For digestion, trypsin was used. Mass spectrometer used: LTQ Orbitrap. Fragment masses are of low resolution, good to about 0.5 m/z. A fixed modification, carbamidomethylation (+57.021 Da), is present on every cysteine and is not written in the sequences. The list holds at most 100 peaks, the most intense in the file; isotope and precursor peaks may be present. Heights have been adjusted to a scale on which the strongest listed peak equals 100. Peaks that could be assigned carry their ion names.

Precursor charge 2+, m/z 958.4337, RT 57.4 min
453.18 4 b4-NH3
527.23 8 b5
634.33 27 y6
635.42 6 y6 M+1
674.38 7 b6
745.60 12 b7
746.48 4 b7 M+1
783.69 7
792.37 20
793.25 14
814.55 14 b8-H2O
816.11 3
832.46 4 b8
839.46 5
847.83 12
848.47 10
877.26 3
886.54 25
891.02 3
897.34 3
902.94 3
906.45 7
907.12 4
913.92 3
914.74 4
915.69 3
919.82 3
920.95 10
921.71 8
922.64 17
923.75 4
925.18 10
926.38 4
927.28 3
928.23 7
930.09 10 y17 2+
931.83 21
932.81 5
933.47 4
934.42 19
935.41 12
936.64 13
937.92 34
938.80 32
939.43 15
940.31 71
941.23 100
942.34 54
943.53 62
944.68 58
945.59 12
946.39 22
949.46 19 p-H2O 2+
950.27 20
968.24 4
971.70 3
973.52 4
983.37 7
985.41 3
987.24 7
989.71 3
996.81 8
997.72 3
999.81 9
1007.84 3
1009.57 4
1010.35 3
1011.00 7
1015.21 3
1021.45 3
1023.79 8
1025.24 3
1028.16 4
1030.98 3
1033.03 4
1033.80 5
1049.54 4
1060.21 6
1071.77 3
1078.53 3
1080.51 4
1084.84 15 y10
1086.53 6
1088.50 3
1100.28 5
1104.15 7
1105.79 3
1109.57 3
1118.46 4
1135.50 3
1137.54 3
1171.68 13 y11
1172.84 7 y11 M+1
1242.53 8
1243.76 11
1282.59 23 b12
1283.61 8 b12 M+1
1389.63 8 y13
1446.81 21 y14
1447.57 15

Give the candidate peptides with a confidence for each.
GFQHGFASSTFDNGTSQK
Assignment confidence: 98%

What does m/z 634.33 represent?
For m/z 634.33, the assignment is y6: the last 6 residues (NGTSQK), charge 1+.

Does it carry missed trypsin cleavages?
No missed cleavages.